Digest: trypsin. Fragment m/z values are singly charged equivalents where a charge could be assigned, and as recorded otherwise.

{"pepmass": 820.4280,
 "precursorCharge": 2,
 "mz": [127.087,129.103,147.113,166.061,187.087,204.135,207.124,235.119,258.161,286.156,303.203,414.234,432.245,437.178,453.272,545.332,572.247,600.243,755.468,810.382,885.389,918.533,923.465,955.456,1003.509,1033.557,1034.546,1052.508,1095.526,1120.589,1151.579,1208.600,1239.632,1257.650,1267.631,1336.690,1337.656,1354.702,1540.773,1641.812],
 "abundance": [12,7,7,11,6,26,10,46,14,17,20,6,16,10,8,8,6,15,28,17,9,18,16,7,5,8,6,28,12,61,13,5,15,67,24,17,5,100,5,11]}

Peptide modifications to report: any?
None to report.

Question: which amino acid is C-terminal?
Lysine, i.e. K.

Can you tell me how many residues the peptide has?
Residue count: 14.

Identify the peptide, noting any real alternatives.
{"VWPHSDYPLIEVGK": "very strong, 99%"}

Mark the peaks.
{"129.103": "y1-H2O", "147.113": "y1", "204.135": "y2", "207.124": "int(PH-CO)", "235.119": "int(PH)", "258.161": "a2", "286.156": "b2", "303.203": "y3", "414.234": "y4-H2O", "432.245": "y4", "437.178": "int(PHSD)", "453.272": "int(PLIE)", "545.332": "y5", "600.243": "int(PHSDY)", "755.468": "y7", "885.389": "b7", "918.533": "y8", "1033.557": "y9", "1095.526": "b9", "1120.589": "y10", "1239.632": "y11-H2O", "1257.650": "y11", "1336.690": "y12-H2O", "1337.656": "b11", "1354.702": "y12", "1540.773": "y13"}

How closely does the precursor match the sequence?
Against the calculated m/z of 820.4276, the error is +0.5 ppm.

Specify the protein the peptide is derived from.
Catalase (LOC113495760, A0A7E5VQN8, Trichoplusia ni), residues 300 to 313.

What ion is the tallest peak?
m/z 1354.702 corresponds to y12, i.e. the last 12 residues (PHSDYPLIEVGK), charge 1+.

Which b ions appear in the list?
b2, b7, b9 and b11.